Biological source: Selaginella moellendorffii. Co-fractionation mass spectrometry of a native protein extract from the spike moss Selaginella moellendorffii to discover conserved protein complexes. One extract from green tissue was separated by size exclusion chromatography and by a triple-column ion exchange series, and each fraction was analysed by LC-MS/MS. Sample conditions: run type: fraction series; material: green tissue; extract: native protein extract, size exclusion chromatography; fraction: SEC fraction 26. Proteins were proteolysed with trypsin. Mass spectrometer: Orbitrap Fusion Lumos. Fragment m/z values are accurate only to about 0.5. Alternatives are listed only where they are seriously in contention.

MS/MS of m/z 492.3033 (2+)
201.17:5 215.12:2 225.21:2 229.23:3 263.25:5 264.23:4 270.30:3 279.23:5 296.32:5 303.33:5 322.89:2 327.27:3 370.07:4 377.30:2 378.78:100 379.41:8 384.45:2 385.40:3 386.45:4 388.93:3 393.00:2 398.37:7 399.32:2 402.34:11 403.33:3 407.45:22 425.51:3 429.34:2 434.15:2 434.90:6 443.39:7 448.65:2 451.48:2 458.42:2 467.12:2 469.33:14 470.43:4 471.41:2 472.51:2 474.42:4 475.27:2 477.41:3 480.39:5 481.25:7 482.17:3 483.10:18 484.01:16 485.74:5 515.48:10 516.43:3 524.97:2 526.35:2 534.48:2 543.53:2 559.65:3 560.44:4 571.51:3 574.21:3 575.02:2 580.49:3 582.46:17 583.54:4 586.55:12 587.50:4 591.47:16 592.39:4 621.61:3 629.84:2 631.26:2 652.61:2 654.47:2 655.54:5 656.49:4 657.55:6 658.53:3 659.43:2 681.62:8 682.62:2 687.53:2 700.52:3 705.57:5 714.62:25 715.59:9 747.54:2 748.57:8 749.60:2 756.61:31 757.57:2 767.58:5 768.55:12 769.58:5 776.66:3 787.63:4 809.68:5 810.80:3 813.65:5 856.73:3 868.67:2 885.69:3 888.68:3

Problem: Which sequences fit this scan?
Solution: GLVGAAIVQR (near certain, 99%)

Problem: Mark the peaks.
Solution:
270.30 → b3+
303.33 → y2+
327.27 → b4+
398.37 → b5+
399.32 → b5+ M+1
402.34 → y3+
403.33 → y3+ M+1
407.45 → y8++
451.48 → b6-H2O+
469.33 → b6+
470.43 → b6+ M+1
515.48 → y4+
516.43 → y4+ M+1
582.46 → b7+
583.54 → b7+ M+1
586.55 → y5+
587.50 → y5+ M+1
657.55 → y6+
681.62 → b8+
682.62 → b8+ M+1
714.62 → y7+
715.59 → y7+ M+1
809.68 → b9+
810.80 → b9+ M+1
813.65 → y8+

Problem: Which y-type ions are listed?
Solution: y2, y3, y4, y5, y6, y7 and y8.

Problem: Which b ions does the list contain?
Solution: b3, b4, b5, b6, b7, b8 and b9.